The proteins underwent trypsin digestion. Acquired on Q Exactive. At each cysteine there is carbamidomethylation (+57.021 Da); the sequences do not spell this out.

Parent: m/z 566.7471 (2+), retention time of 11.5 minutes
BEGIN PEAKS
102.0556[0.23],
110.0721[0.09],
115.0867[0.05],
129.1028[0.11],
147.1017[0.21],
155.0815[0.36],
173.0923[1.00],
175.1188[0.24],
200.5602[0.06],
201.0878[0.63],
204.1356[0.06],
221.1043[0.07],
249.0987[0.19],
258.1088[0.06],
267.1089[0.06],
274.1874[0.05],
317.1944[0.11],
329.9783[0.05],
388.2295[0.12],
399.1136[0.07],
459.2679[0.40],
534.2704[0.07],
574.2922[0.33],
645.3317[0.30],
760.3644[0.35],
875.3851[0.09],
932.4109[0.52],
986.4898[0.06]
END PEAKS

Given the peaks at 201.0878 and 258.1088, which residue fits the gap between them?
Taking the difference yields 57.0210, in agreement with glycine (G), residue mass 57.0215.

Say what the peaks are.
y1+: 175.12
y3+: 317.19
y4+: 388.23
y5+: 459.27
y6+: 574.29
y7+: 645.33
y8+: 760.36
y9+: 875.39
y10+: 932.41
b2+: 201.09
b3+: 258.11
a2+: 173.09
Imm-E: 102.06

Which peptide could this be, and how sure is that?
AEGDDADAAAAR (99%)

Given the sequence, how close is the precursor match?
Computed m/z 566.7469, giving +0.4 ppm error.

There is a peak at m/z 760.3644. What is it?
m/z 760.3644, ion y8+, the last 8 residues (DADAAAAR), charge 1+.

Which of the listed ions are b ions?
b2 and b3.